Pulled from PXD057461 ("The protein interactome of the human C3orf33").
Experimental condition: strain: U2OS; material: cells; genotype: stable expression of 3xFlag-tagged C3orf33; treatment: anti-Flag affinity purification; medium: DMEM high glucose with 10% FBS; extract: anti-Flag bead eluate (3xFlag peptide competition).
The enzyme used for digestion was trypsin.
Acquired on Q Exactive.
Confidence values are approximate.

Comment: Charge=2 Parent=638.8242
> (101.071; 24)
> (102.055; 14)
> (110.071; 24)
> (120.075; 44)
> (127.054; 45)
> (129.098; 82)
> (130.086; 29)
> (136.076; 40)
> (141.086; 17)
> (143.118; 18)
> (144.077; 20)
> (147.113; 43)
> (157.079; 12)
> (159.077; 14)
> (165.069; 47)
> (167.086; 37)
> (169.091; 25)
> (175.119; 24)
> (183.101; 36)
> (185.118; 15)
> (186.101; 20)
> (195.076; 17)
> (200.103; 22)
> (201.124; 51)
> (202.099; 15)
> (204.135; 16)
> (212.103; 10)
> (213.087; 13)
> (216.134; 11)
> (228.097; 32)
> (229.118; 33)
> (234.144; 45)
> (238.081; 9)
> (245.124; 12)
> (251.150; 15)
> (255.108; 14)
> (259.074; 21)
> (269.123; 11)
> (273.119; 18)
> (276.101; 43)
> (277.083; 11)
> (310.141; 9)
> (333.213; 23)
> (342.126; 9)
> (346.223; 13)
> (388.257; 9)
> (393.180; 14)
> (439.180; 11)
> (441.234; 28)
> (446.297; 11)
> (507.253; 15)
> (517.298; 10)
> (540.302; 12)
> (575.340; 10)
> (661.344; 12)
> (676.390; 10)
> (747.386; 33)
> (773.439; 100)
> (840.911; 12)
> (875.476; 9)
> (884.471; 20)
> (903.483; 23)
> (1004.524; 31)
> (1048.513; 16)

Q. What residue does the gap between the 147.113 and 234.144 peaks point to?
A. A residue mass of 87.032, that of serine (S), matches the observed gap of 87.031.

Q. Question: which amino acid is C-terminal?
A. K, that is, lysine.

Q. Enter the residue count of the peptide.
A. It contains 11 residues.

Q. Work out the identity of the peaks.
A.
147.11  y1+
234.14  y2+
333.21  y3+
446.30  y4+
575.34  y5+
676.39  y6+
773.44  y7+
229.12  b2+
130.09  y1-NH3+
216.13  y2-H2O+
884.47  y8-NH3+
201.12  a2+
441.23  PTEL internal
540.30  PTELV internal
101.07  Q immonium
102.06  E immonium

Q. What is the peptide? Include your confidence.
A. VEM(+15.99)QPTELVSK (confidence 0.99)

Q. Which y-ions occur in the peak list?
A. y1, y2, y3, y4, y5, y6 and y7.

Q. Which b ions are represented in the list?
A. b2.

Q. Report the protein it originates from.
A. Band 4.1-like protein 2 (EPB41L2, O43491), residues 161 to 171.